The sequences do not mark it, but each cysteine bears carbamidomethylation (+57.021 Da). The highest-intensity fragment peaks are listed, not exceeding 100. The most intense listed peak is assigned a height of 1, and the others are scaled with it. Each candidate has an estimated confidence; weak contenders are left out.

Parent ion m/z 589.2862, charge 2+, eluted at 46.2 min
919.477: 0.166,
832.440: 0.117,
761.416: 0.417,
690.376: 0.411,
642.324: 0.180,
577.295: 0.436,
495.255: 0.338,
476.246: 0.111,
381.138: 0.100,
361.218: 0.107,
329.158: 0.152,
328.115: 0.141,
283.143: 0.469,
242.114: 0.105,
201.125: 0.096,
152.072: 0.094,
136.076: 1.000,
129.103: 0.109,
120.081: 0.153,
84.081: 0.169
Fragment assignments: 361.218 is y3, 476.246 is y4, 577.295 is y5, 690.376 is y6, 761.416 is y7, 832.440 is y8, 919.477 is y9, 328.115 is b3-H2O
Interpretation: EESAALTDSVR [near certain, 99%]
Formula: C47H80N14O21
Calculated monoisotopic mass: 1176.5622 Da
Precursor mass error: -3.7 ppm
Matched intensity: 39%
Source protein: GrpE protein homolog (CGE1, Q945T1)
Residues: 133-143
Species: Chlamydomonas reinhardtii

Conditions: This sample is of Chlamydomonas reinhardtii origin. Sample conditions: material: soluble secretome of mating gametes; extract: SDS-PAGE gel slice, tryptic digest. The digesting enzyme was trypsin. Instrument: Orbitrap Fusion.